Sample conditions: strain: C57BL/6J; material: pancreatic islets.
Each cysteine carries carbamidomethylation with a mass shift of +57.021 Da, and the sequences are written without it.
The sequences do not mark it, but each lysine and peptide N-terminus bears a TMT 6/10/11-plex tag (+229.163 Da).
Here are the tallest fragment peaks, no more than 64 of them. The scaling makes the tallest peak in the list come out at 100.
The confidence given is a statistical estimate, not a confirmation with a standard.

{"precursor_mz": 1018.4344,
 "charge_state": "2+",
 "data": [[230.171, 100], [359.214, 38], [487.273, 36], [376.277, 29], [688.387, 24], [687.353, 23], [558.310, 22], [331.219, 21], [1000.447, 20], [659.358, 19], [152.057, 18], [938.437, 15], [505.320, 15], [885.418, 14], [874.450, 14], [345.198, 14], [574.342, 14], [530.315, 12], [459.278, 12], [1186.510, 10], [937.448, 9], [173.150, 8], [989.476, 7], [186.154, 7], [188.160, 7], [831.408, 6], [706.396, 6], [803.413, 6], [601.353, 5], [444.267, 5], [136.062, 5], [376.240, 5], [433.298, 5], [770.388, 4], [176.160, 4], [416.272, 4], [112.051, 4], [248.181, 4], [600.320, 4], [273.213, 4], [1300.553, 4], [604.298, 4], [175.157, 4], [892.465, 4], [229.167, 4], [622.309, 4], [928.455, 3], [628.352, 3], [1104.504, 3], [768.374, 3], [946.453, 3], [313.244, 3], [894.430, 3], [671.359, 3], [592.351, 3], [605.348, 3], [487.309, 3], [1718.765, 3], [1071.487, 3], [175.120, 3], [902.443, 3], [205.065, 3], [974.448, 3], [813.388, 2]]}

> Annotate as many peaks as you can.
376.277 is y(1)+, 505.320 is y(2)+, 359.214 is b(1)+, 487.273 is b(2)+, 558.310 is b(3)+, 687.353 is b(4)+, 487.309 is y(2)-H2O+, 574.342 is y(3)-H3PO4+, 688.387 is y(4)-H3PO4+, 803.413 is y(5)-H3PO4+, 874.450 is y(6)-H3PO4+, 989.476 is y(7)-H3PO4+, 1104.504 is y(8)-H3PO4+, 770.388 is b(5)-CH4SO+, 885.418 is b(6)-CH4SO+, 1000.447 is b(7)-CH4SO+, 1071.487 is b(8)-CH4SO+, 1186.510 is b(9)-CH4SO+, 1300.553 is b(10)-CH4SO+, 331.219 is a(1)+, 459.278 is a(2)+, 530.315 is a(3)+, 659.358 is a(4)+, 230.171 is tag ion

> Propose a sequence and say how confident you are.
EQAEM(+15.99)DDADNS(+79.97)EK, 0.99

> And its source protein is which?
Serine/threonine-protein kinase PRP4 homolog (Prp4k, Q61136), residues 11 to 23.